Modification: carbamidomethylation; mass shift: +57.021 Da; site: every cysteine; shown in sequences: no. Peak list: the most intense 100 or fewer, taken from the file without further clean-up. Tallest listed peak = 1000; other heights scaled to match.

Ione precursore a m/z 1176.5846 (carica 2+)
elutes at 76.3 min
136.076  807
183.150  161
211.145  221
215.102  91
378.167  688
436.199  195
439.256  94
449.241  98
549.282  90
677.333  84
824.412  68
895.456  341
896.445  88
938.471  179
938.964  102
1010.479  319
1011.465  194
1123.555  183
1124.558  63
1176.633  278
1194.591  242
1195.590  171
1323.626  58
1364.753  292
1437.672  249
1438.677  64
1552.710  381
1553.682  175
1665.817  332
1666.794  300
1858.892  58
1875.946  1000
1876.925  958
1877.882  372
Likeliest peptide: VDYVPILDNEALDAFQLCTR
Estimated confidence: very high, 99%
Error: +3.4 ppm
Cleavages seen: 15 of 19
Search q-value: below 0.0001
Source protein: Tryptophan synthase beta chain (trpB, Q57AF0)
Location: 334-353
Precursor neutral mass: 2351.155 Da
Matched peaks: y3 at 436.199 | y4 at 549.282 | y5 at 677.333 | y6 at 824.412 | y7 at 895.456 | y8 at 1010.479 | y9 at 1123.555 | y10 at 1194.591 | y11 at 1323.626 | y12 at 1437.672 | y13 at 1552.710 | y14 at 1665.817 | y16 at 1875.946 | y16(2+) at 938.471 | b2 at 215.102 | b3 at 378.167 | y16-NH3 at 1858.892 | int PI-CO at 183.150 | int PI at 211.145 | int PILD at 439.256 | immonium Y at 136.076 | y9 M+1 at 1124.558 | y10 M+1 at 1195.590 | y12 M+1 at 1438.677

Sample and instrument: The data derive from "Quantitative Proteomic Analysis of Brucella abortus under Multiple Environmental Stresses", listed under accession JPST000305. The sample was sourced from Brucella abortus. Sample conditions: strain: 104-M; material: cells. The peptides result from digestion with trypsin. The mass spectrometer used for acquisition was Q Exactive.